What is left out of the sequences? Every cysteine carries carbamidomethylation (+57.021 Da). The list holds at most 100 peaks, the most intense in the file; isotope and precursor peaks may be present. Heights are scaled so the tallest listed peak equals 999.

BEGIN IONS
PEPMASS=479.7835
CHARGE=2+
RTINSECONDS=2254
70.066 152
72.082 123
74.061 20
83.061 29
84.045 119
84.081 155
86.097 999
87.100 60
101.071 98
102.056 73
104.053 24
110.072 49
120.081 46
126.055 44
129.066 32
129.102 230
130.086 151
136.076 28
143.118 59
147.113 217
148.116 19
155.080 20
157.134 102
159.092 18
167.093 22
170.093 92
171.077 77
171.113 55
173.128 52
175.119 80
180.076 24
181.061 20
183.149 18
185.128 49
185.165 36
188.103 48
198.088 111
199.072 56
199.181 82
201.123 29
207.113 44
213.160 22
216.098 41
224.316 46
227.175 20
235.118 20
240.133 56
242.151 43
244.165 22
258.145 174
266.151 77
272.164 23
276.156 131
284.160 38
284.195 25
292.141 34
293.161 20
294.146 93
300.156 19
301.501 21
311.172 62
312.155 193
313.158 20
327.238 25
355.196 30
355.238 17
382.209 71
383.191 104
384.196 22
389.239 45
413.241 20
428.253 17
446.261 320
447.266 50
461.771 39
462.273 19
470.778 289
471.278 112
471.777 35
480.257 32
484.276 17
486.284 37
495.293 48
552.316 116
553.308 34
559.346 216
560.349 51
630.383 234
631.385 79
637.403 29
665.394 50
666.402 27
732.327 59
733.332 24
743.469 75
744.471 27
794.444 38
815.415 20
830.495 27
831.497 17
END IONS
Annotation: imm. L/I 86.097, y4 446.261, p-H2O 2+ 470.778, y6 630.383, y1-H2O 129.102, y1 147.113, y5 559.346, b3-NH3 312.155, y2-H2O 258.145, imm. K-NH3 84.081, y1-NH3 130.086, y2 276.156, imm. E-H2O 84.045, b6-H2O 552.316, p-H2O 2+ M+1 471.278, b2-H2O 198.088, b4-NH3 383.191, internal LA-CO 157.134, a1 101.071, y6 M+1 631.385, y7 743.469, imm. E 102.056, b4-H2O 382.209, b3-H2O 311.172, imm. L/I M+1 87.100, internal LG-CO 143.118, b2-NH3 199.072, internal LG 171.113, internal SL-CO 173.128, y5 M+1 560.349, b7-H2O 665.394, y4 M+1 447.266, internal LA 185.128, b5-H2O 495.293, a2 188.103, y3 389.239, internal ALG 242.151, b2 216.098, b8-H2O 794.444, p-H2O 2+ M+2 471.777, internal SL 201.123, b7-H2O M+1 666.402, y7 M+1 744.471, y8 830.495, internal LGL 284.195, b4-NH3 M+1 384.196, internal LGLE 413.241, b3-NH3 M+1 313.158, internal GLE 300.156, y1 M+1 148.116, y4-H2O 428.253, y8 M+1 831.497
First choice: QSLALGLEK (99%)
Mods: none | Calculated mass: 957.5495 Da | Precursor mass error: +3.1 ppm | Intensity explained: 74% | Bond coverage: 8 of 8 | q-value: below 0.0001 | Measured neutral mass: 957.552 Da | Residues whose order the peaks leave open: none

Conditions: Taxon: Streptomyces peucetius subsp. caesius. Proteolysis was carried out with trypsin. Instrument = Q Exactive HF; fragmentation = HCD.